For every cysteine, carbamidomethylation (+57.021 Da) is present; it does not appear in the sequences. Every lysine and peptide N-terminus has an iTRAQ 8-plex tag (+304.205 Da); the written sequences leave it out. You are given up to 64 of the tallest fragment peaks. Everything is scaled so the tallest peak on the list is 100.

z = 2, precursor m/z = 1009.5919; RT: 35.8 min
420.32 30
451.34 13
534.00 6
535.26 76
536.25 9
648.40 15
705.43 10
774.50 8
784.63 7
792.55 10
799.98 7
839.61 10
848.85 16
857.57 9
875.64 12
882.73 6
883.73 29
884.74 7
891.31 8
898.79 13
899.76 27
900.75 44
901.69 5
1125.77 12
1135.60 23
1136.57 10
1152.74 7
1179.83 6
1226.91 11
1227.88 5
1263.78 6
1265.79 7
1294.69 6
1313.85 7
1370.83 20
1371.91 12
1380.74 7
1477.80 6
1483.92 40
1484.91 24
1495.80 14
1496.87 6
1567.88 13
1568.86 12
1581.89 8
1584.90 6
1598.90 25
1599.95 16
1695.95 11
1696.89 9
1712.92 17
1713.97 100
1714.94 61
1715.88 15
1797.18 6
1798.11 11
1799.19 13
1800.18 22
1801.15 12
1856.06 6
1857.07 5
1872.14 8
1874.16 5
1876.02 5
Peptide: DDLGSTLEKK
ID confidence: 99%
Mods: only the fixed ones | Precursor error: -6.5 ppm | Matched intensity: 46% | Bond coverage: 8 of 9 | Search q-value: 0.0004 | From protein: Isoform 2 of Core histone macro-H2A.1 (Macroh2a1, Q02874-1) | Location: 226-235 | Observed mass: 2017.169 Da | Residues the ladder does not order: L7-E8
Marked peaks: 420.32 b1+, 451.34 y1+, 535.26 b2+, 536.25 b2+ isotope, 648.40 b3+, 705.43 b4+, 774.50 b5-H2O+, 784.63 b9++, 792.55 b5+, 799.98 y9++, 883.73 y2+, 884.74 y2+ isotope, 1125.77 y4+, 1135.60 b8+, 1136.57 b8+ isotope, 1226.91 y5+, 1227.88 y5+ isotope, 1313.85 y6+, 1370.83 y7+, 1371.91 y7+ isotope, 1483.92 y8+, 1484.91 y8+ isotope, 1567.88 b9+, 1568.86 b9+ isotope, 1581.89 y9-NH3+, 1598.90 y9+, 1599.95 y9+ isotope

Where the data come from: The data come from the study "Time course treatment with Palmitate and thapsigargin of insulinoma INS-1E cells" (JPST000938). The sample is from Rattus rattus. For digestion, trypsin was used. The mass spectrometer used was LTQ Orbitrap Velos, with CID as the fragmentation method. Fragment tolerance: 0.5 m/z.